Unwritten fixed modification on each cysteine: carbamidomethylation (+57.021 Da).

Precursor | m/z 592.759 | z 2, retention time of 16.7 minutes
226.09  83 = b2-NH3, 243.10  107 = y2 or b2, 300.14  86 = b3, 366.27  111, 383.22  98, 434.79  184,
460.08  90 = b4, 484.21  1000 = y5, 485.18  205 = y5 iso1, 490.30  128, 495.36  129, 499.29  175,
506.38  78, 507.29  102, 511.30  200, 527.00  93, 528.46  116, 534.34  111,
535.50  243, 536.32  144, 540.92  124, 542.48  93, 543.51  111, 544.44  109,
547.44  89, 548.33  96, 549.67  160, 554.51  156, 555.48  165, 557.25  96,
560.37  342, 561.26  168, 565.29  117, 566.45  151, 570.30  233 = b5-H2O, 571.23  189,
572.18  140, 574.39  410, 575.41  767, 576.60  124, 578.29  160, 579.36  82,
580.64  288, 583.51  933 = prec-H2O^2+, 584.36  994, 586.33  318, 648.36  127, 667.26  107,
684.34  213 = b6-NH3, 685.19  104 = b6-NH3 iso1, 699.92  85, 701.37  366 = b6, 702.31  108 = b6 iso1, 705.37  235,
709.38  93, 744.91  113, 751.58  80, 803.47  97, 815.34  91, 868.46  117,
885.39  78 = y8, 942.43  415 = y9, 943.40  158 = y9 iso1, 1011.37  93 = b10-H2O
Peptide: NQGCQLPGSSH
Certainty: 99%
Modified residues: only the fixed ones; Theoretical neutral mass: 1183.5040 Da; Bond coverage: 4 of 10; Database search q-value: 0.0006; Neutral mass: 1183.503 Da; Peptide ends: one end was not made by the enzyme; Order taken from the database: N1-Q2, Q5-L6, P7-H11

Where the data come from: Sample details: run type: standard; material: synthetic tryptic peptide pool. Fragmentation was carried out by CID, with Orbitrap Fusion ETD as the instrument. Fragment masses are of low resolution, good to about 0.5 m/z. Origin: chemical peptide synthesis.